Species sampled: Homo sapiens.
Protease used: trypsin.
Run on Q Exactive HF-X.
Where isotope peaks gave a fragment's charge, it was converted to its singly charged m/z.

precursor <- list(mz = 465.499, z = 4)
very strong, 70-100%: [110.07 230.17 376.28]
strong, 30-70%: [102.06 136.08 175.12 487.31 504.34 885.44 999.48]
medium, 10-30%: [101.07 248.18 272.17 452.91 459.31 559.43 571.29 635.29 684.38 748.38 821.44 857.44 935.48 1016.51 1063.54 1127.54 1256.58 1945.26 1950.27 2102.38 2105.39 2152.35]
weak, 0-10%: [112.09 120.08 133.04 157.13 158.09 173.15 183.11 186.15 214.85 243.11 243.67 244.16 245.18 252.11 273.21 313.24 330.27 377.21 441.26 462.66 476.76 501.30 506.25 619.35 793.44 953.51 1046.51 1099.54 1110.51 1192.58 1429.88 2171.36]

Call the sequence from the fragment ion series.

The precursor at m/z 465.499 with charge 4+ has a neutral mass of 1857.967 Da.

The b-ion series, read from the N-terminus, with a start of 1.007 (one proton):
b1 377.21: +376.20 = M(+15.99) with the terminal +229.16
b2 506.25: +129.04 = E
b3 635.29: +129.04 = E
b4 748.38: +113.09 = L/I
b5 885.44: +137.06 = H
b6 999.48: +114.04 = N
b7 1127.54: +128.06 = Q
b8 1256.58: +129.04 = E
Delta mass, final b ion to full peptide (MH+ minus water): 584.38 = an unassigned stretch

What the steps support is (tmt)-M(ox)EELHNQE[584.38 Da]; they leave the rest open. L = Leu or Ile.

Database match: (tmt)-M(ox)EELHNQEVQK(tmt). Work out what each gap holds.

Gap 584.38 -> VQK(tmt) (584.385)
Total: 1857.966 Da calculated, 1857.967 Da from the precursor.

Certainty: 0.99
Annotation: 376.28 [y1] | 230.17 [intact tag] | 110.07 [immonium H] | 504.34 [y2] | 487.31 [y2-17] | 999.48 [b6] | 102.06 [immonium E] | 885.44 [b5] | 1127.54 [b7] | 935.48 [b6-64] | 821.44 [b5-64] | 684.38 [b4-64] | 748.38 [b4] | 1063.54 [b7-64] | 101.07 [immonium Q] | 857.44 [a5] | 635.29 [b3] | 571.29 [b3-64] | 1256.58 [b8] | 244.16 [y2-17^2] | 1192.58 [b8-64] | 506.25 [b2] | 1099.54 [a7] | 377.21 [b1] | 1110.51 [b7-17]